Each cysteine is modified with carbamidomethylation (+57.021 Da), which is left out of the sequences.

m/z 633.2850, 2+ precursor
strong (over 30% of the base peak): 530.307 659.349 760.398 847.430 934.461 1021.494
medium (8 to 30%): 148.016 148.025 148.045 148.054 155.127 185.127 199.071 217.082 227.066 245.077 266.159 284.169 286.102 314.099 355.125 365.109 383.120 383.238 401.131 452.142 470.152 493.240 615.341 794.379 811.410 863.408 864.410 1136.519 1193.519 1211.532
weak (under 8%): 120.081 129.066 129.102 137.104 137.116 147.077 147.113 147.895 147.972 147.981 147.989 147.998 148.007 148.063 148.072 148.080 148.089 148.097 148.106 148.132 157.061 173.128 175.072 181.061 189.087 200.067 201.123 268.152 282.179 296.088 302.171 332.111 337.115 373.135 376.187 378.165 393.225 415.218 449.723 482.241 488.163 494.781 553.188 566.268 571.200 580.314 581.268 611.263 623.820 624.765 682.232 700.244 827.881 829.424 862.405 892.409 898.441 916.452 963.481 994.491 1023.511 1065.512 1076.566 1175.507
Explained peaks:
155.127 → y(1)+
284.169 → y(2)+
383.238 → y(3)+
530.307 → y(4)+
659.349 → y(5)+
760.398 → y(6)+
847.430 → y(7)+
934.461 → y(8)+
1021.494 → y(9)+
1136.519 → y(10)+
245.077 → b(2)+
332.111 → b(3)+
137.116 → y(1)-H2O+
266.159 → y(2)-H2O+
829.424 → y(7)-H2O+
415.218 → y(7)-H2O++
916.452 → y(8)-H2O+
227.066 → b(2)-H2O+
314.099 → b(3)-H2O+
401.131 → b(4)-H2O+
488.163 → b(5)-H2O+
217.082 → a(2)+
147.077 → internal SS-CO
157.061 → internal SS-H2O
175.072 → internal SS
189.087 → internal ST
376.187 → internal EFV
378.165 → internal TEF
120.081 → imm(F)
Proposed peptide: EDSSSTEFVEK(+8)
Reliability: 99%
Mods: a heavy SILAC label on K11
Monoisotopic mass: 1264.5550 Da
Mass error: +0.3 ppm
Intensity explained: 55%
Bonds covered: 10 of 10
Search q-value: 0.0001
Protein match: Sorting nexin-2 (SNX2, O60749)
Species: Homo sapiens
Precursor neutral mass: 1264.555 Da

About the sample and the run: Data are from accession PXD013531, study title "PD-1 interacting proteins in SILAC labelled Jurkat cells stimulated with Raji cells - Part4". Taxon: Homo sapiens. Protein digestion was performed with trypsin. These spectra were measured on Orbitrap Fusion Lumos. Processing: isotope clusters collapsed and converted to charge 1; other peaks left as measured.